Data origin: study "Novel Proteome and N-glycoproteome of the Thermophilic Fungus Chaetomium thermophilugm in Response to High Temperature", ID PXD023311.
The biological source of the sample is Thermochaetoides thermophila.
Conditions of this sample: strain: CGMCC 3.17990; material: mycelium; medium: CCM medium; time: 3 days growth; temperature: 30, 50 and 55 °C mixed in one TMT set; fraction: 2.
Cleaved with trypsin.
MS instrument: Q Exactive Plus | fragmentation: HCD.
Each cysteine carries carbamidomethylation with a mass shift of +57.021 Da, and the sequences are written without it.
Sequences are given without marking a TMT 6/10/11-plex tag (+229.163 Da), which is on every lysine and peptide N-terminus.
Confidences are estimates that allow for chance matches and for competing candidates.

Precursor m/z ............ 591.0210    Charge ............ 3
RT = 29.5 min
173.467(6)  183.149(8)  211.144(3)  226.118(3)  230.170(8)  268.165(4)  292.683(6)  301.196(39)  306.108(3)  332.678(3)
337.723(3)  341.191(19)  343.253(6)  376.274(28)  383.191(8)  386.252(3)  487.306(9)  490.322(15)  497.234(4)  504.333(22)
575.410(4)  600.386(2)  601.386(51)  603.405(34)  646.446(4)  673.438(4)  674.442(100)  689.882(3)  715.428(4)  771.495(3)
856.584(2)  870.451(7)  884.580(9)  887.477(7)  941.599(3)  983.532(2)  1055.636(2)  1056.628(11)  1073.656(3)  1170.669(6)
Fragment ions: 376.274 y1, 504.333 y2, 601.386 y3, 301.196 y3²⁺, 715.428 y4, 887.477 y6, 343.253 b1, 490.322 b2, 603.405 b3, 674.442 b4, 771.495 b5, 884.580 b6, 941.599 b7, 1056.628 b8, 1170.669 b9, 487.306 y2-NH3, 292.683 y3-NH3²⁺, 870.451 y6-NH3, 983.532 y7-NH3, 575.410 a3, 646.446 a4, 856.584 a6, 183.149 int PI-CO, 211.144 int PI, 226.118 int PQ, 268.165 int PIG, 383.191 int PIGD, 497.234 int PIGDN, 230.170 whole tag
Best match: LFLAPIGDNPQK
Estimated probability: 99%
Calculated mass: 1770.0446 Da | Precursor mass error: -1.9 ppm | Protein: Methyltransferase domain-containing protein (CTHT_0030420, G0S3S1) | Location: 80-91 | Taxon: Chaetomium thermophilum | Neutral mass: 1770.041 Da